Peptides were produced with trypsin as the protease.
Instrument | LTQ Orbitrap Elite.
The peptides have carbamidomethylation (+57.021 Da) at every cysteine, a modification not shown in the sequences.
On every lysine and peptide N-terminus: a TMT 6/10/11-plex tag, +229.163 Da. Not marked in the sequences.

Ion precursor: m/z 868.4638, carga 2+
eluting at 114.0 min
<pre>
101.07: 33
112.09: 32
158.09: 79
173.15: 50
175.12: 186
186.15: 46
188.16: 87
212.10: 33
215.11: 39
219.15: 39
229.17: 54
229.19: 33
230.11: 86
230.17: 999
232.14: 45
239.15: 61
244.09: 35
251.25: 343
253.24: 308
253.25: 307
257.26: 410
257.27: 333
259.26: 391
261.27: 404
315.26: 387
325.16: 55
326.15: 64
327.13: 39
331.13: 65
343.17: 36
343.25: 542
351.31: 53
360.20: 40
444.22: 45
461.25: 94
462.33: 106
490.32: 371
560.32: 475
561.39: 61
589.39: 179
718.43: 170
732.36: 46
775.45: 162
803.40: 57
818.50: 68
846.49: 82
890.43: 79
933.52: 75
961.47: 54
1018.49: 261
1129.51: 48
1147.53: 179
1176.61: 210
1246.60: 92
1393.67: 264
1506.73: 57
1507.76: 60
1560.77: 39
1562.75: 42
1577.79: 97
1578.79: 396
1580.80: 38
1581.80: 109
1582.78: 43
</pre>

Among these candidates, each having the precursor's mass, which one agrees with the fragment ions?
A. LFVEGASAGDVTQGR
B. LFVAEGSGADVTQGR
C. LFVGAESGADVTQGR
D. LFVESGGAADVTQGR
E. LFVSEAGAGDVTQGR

Final answer: A, LFVEGASAGDVTQGR. Matches among the b and y ions: 21 for A, 16 for B, 16 for C, 14 for D and 15 for E.

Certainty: high
Fragment annotation:
230.17 → whole tag
343.25 → b1
560.32 → y5
315.26 → a1
490.32 → b2
1393.67 → y14
1018.49 → y11
1176.61 → b10
175.12 → y1
589.39 → b3
1147.53 → y12
718.43 → b4
775.45 → b5
462.33 → a2
461.25 → y4
1246.60 → y13
230.11 → int. TQ
846.49 → b6
890.43 → y9
158.09 → y1-NH3
933.52 → b7
818.50 → a6
331.13 → int. SAGD
561.39 → a3
803.40 → y8
961.47 → y10
732.36 → y7
444.22 → y4-NH3
232.14 → y2
360.20 → y3
215.11 → y2-NH3
343.17 → y3-NH3
244.09 → int. AGD
101.07 → Q immonium
212.10 → int. TQ-H2O
112.09 → R-NH3 immonium